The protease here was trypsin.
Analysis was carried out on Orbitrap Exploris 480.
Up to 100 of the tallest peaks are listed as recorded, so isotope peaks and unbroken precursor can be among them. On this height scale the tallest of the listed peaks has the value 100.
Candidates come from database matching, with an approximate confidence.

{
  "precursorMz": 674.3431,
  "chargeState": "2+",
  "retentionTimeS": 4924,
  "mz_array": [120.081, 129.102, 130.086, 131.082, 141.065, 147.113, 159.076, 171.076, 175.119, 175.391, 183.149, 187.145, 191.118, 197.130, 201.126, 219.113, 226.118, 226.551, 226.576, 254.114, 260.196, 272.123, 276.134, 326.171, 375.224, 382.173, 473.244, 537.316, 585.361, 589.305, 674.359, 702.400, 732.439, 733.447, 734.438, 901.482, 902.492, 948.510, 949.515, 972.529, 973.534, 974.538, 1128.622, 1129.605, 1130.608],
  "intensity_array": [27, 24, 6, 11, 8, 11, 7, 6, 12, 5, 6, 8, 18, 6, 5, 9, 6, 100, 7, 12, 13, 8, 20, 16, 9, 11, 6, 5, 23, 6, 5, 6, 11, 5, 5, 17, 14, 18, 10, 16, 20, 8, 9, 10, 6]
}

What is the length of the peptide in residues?
Residues: 12.

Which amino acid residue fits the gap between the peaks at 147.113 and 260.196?
Difference 113.083, in line with leucine or isoleucine (L/I) (residue mass 113.084).

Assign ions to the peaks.
147.11 = y1 +K; 260.20 = y2 +L; 375.22 = y3 +D; 585.36 = y5 +PI; 732.44 = y6 +F; 948.51 = y8 +SE; 589.31 = y10++ +TQ; 171.08 = b2 +[+42.0106]-AG; 272.12 = b3 +T; 129.10 = y1-H2O; 130.09 = y1-NH3; 254.11 = b3-H2O; 382.17 = b4-H2O; 326.17 = int. PID; 120.08 = Imm-F; 733.45 = y6 iso1; 949.52 = y8 iso1

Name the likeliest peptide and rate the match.
[+42.0106]-AGTQSEFPIDLK (firm, 99%)